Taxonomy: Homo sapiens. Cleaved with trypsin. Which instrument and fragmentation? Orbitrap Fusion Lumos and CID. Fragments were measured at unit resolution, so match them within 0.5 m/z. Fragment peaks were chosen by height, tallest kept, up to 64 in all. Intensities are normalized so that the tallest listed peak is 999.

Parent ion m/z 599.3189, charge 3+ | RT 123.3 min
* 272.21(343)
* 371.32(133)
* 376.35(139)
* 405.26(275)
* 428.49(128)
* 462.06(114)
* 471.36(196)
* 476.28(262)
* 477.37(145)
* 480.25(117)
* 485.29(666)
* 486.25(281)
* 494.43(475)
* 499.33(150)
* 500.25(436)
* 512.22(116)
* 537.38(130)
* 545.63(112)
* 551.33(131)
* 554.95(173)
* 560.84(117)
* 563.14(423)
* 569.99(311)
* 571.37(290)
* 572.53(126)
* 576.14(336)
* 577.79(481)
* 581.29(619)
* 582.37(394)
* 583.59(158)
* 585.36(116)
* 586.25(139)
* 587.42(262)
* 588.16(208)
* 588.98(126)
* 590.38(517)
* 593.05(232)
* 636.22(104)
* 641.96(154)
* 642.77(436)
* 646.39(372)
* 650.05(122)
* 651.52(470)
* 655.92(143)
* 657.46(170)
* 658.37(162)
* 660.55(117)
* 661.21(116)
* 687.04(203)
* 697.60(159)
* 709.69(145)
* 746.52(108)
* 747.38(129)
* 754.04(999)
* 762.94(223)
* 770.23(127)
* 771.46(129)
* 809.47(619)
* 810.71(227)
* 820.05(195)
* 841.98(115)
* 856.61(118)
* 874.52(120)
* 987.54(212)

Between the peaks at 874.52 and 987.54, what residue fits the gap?
They sit 113.02 apart, and that matches leucine or isoleucine (L/I) (residue mass 113.08).

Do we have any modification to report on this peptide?
Yes. To be listed: a TMT 6/10/11-plex tag on the N-terminus and carbamidomethylation on C9.

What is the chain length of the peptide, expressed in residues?
Peptide length = 13 residues.

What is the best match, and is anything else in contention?
(+229.16)-VSELDTIYC(+57.02)TLPR (99%)

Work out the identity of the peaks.
272.21 -> y2, 646.39 -> y5, 809.47 -> y6, 405.26 -> y6++, 462.06 -> y7++, 512.22 -> y8++, 569.99 -> y9++, 874.52 -> b6, 987.54 -> b7, 494.43 -> b7++, 576.14 -> b8++, 655.92 -> b9++, 762.94 -> b11++, 485.29 -> b7-H2O++, 754.04 -> b11-H2O++

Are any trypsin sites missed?
None.

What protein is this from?
Exophilin-5 (EXPH5, Q8NEV8), residues 1012 to 1024.

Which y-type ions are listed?
y2, y5, y6, y7, y8 and y9.

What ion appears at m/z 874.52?
mz=874.52; ion=b6; description=the first 6 residues (VSELDT), charge 1+